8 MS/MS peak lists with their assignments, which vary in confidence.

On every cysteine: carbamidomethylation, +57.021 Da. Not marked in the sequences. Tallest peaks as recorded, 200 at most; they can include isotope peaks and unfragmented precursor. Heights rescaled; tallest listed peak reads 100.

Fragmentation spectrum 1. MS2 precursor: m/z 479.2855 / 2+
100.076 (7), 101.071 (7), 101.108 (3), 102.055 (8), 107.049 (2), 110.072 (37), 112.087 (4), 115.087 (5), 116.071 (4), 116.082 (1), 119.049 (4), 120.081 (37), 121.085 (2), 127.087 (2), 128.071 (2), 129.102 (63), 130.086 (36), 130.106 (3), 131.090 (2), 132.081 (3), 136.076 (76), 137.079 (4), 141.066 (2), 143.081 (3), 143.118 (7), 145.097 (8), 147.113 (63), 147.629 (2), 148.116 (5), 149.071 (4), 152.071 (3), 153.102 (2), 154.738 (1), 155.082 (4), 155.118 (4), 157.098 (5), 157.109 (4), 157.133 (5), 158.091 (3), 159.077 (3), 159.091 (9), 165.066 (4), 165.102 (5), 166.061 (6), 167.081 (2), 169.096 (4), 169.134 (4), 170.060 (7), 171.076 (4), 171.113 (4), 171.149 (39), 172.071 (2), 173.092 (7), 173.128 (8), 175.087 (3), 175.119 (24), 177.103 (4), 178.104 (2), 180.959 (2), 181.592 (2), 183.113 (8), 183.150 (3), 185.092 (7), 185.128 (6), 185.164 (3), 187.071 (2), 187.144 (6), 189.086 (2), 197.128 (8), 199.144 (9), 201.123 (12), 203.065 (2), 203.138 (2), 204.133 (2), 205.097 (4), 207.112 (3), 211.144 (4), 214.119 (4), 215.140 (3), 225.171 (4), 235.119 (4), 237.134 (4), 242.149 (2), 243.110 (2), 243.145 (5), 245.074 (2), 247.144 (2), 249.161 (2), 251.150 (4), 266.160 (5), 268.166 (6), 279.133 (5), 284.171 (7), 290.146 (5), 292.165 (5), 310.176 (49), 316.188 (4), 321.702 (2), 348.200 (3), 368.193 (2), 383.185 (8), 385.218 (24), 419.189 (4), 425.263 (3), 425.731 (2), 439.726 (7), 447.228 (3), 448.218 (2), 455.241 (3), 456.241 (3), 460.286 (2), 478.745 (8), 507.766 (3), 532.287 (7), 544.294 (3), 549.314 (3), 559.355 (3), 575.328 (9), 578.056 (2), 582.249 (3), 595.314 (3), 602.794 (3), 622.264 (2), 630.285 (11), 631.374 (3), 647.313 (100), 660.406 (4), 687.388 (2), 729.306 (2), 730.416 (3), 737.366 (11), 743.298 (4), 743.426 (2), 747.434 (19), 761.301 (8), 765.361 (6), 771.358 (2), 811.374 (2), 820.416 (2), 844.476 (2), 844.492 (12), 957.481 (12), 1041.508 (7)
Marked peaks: -
Likeliest peptide: no peptide assigned

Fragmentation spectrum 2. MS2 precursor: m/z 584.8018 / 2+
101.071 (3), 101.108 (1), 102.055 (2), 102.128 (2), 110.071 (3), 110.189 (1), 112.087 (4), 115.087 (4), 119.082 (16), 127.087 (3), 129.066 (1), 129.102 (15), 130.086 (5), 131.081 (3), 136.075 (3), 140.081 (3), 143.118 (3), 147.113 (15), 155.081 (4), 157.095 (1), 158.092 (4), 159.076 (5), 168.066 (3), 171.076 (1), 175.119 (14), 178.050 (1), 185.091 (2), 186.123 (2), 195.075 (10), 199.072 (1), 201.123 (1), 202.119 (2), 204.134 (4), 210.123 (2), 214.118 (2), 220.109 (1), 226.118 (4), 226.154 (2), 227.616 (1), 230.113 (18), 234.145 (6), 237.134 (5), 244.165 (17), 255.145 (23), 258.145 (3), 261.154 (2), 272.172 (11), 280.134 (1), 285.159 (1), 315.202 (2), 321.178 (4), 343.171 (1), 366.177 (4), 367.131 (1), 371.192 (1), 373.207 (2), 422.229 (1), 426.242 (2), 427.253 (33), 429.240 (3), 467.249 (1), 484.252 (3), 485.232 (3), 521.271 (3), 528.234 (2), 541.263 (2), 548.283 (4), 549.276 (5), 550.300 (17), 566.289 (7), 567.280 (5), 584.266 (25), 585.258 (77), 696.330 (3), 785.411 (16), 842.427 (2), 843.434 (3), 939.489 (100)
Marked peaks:
- 147.113: y1+ +K
- 244.165: y2+ +P
- 785.411: y7+
- 939.489: y9+ +PG
- 230.113: b2+ +TQ
- 129.102: y1-H2O+
- 130.086: y1-NH3+
- 226.154: y2-H2O+
- 366.177: b4-H2O+
- 202.119: a2+
- 101.071: immonium Q
- 101.108: immonium K
Likeliest peptide: TQPGPQTSQPK (0.85) / something unlisted (0.15)

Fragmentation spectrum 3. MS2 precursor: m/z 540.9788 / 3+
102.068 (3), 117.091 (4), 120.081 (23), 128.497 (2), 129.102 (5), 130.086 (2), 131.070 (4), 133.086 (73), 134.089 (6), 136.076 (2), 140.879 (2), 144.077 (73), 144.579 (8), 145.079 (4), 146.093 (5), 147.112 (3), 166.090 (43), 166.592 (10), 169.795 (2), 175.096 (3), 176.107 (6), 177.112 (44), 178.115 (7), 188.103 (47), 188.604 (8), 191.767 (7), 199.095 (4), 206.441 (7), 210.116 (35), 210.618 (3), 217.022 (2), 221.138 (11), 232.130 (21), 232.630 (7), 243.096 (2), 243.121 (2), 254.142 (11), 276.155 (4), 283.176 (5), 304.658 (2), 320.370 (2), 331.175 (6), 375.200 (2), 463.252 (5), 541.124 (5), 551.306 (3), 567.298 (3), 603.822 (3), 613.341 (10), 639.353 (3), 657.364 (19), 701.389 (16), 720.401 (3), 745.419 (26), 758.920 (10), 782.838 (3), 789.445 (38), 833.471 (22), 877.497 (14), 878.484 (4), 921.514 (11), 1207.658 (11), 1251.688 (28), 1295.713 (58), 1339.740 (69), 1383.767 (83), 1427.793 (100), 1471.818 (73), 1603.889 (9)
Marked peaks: -
Likeliest peptide: no reliable match

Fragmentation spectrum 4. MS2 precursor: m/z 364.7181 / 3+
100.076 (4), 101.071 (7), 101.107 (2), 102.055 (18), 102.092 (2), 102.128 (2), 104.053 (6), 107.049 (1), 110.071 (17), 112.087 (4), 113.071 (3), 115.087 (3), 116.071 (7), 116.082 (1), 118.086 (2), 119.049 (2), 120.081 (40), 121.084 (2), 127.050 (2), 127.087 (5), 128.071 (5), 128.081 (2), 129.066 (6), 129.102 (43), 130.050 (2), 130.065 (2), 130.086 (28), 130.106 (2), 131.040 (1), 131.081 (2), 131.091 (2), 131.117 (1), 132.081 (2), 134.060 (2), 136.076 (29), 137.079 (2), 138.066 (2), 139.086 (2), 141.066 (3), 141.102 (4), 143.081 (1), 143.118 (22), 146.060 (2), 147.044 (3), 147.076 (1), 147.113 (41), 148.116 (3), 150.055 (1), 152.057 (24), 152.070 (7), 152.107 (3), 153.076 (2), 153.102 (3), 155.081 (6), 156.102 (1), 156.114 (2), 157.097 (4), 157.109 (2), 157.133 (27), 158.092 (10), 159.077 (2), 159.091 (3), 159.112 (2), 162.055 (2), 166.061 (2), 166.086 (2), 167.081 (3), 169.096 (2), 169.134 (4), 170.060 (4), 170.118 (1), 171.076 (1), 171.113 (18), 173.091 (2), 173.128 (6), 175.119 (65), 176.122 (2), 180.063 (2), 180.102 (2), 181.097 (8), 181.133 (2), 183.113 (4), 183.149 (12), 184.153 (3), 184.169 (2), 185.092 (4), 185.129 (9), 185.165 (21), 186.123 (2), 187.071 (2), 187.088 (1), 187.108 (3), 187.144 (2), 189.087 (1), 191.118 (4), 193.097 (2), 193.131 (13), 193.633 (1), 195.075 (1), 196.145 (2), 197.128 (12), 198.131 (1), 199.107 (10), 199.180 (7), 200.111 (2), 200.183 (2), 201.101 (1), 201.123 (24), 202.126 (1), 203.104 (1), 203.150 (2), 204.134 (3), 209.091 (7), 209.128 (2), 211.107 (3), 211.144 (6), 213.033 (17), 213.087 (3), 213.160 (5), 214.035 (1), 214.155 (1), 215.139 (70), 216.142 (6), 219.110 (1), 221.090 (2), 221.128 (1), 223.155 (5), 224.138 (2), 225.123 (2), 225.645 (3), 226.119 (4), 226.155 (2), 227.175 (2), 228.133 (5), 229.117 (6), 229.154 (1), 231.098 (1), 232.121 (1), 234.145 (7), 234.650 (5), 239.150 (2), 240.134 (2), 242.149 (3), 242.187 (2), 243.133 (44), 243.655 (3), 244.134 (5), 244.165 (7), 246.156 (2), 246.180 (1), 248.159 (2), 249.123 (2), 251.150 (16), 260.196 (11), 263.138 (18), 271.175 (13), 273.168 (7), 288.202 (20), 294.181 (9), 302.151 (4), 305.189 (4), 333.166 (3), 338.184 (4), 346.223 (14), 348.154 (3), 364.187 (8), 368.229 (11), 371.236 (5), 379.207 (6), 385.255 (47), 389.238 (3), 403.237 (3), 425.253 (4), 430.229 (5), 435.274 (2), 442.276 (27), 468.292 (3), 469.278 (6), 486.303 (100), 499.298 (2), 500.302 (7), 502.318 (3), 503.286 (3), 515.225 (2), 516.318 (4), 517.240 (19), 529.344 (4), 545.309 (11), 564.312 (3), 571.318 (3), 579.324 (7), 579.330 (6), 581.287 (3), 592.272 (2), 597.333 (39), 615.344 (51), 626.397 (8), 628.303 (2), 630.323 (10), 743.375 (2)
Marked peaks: -
Likeliest peptide: unknown

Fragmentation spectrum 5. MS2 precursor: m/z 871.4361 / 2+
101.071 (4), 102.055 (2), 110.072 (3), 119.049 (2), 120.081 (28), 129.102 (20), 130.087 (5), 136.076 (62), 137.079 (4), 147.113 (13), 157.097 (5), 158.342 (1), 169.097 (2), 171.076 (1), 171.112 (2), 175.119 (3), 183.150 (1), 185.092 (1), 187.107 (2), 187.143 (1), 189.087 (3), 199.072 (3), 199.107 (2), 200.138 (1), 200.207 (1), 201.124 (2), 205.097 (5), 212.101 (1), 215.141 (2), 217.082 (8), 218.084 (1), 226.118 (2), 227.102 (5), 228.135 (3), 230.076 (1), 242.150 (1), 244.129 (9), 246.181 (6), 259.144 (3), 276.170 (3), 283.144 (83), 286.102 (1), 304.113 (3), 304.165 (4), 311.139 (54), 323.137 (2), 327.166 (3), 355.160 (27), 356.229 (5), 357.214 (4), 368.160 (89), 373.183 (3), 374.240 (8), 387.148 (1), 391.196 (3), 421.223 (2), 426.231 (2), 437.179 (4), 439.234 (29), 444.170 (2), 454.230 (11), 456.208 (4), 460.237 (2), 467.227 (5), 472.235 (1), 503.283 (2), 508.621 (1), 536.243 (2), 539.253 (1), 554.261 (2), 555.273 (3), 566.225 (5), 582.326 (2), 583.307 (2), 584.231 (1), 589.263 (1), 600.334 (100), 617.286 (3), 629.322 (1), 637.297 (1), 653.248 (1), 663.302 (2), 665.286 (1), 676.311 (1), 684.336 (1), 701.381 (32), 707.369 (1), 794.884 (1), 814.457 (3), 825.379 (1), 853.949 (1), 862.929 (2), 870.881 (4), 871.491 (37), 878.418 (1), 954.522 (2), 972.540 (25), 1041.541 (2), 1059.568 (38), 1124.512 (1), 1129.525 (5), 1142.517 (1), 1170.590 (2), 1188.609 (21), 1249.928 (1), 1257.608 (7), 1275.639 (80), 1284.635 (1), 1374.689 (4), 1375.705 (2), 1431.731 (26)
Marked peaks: -
Likeliest peptide: unidentified

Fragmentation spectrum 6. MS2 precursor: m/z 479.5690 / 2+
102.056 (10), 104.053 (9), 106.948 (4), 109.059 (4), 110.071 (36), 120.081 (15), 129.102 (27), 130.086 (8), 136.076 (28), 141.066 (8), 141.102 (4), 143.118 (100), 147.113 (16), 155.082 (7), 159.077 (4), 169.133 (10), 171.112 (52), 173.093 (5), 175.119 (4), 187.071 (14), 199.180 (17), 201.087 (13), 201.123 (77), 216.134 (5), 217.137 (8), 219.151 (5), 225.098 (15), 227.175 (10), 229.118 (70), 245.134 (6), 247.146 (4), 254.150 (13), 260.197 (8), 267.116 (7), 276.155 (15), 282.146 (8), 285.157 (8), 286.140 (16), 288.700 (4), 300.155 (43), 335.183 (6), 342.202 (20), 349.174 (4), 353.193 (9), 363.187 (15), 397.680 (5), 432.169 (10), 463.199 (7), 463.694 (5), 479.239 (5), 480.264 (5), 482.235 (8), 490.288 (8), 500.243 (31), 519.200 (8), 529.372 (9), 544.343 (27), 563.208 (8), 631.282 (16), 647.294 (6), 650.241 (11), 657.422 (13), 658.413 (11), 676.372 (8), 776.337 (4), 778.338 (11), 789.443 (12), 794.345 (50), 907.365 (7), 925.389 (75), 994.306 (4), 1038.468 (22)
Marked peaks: -
Likeliest peptide: no reliable match

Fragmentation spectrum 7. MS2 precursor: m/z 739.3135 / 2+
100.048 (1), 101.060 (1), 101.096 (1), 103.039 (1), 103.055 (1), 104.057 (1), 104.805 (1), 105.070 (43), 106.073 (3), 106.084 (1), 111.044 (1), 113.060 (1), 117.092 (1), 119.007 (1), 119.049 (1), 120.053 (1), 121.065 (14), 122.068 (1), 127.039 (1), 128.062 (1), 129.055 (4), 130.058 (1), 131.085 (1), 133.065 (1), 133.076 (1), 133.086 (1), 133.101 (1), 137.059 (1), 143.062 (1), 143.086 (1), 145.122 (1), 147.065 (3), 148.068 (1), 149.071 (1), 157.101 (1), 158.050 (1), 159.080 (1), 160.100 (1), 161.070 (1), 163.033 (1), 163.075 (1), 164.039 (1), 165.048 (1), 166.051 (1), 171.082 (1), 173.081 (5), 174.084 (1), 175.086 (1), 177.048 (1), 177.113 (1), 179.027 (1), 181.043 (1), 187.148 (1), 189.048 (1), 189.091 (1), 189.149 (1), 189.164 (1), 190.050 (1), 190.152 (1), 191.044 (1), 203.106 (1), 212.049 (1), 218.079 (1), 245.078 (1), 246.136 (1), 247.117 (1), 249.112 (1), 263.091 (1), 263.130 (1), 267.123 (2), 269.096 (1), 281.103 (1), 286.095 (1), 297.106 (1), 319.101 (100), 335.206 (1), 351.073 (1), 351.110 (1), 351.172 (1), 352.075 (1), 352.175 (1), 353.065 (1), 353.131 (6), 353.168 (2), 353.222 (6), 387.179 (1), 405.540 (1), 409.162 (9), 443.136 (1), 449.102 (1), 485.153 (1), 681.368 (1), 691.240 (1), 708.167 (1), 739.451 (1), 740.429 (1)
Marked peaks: -
Likeliest peptide: not identified

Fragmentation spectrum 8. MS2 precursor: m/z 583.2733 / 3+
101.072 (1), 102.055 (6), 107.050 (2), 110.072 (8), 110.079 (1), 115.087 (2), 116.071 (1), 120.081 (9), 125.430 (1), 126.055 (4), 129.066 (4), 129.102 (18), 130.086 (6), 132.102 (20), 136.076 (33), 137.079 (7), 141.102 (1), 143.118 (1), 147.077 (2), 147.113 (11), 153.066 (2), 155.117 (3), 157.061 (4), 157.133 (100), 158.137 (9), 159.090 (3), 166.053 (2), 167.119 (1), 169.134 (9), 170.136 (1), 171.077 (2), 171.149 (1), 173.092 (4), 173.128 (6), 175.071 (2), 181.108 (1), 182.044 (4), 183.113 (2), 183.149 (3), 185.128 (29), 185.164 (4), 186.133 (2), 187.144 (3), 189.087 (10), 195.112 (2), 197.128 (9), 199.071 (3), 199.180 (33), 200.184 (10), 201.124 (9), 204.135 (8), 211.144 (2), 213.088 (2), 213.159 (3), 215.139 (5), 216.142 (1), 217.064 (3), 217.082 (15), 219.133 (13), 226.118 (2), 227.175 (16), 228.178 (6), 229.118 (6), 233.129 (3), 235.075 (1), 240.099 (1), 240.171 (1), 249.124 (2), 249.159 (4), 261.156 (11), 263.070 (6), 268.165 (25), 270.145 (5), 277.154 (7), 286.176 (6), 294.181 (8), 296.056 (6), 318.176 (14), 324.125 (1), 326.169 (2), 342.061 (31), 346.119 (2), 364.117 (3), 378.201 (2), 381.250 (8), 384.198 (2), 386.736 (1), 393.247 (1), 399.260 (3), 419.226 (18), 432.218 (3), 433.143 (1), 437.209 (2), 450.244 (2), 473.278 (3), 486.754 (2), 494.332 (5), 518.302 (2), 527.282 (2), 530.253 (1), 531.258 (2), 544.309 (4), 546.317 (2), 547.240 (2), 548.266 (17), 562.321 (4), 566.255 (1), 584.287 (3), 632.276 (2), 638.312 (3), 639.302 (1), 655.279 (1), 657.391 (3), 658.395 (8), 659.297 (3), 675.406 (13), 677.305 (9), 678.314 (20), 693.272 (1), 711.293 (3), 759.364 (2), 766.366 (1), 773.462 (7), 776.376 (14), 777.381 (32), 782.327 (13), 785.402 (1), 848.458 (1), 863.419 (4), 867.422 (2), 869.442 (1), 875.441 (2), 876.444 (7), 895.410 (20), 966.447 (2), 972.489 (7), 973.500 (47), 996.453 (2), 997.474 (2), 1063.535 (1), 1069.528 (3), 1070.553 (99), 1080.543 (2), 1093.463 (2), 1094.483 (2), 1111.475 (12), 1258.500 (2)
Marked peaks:
- 132.102: y1+ +L
- 219.133: y2+ +S
- 185.128: b2+ +AI
- 530.253: b5+ +SEE
- 895.410: b8+ +LDH
- 966.447: b9+ +A
- 201.124: y2-H2O+
- 167.119: b2-H2O+
- 531.258: b10-H2O++
- 639.302: b12-H2O++
- 157.133: a2+
- 867.422: a8+
- 268.165: int ALT-H2O
- 286.176: int ALT
- 364.117: int TDM(+15.99)
- 102.055: immonium E
- 110.072: immonium H
- 158.137: a2+ iso1
- 186.133: b2+ iso1
Likeliest peptide: AISEELDHALTDM(+15.99)SSL (0.90)

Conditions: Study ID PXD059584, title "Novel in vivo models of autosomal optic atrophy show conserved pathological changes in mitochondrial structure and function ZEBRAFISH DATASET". The sample comes from Danio rerio. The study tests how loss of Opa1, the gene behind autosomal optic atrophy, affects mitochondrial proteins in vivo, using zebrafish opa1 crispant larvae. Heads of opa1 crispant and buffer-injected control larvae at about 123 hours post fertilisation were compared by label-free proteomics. Proteins were digested with trypsin. What were the spectra measured on? Q Exactive. Fragment peaks have been charge-reduced to 1+ wherever their charge could be determined.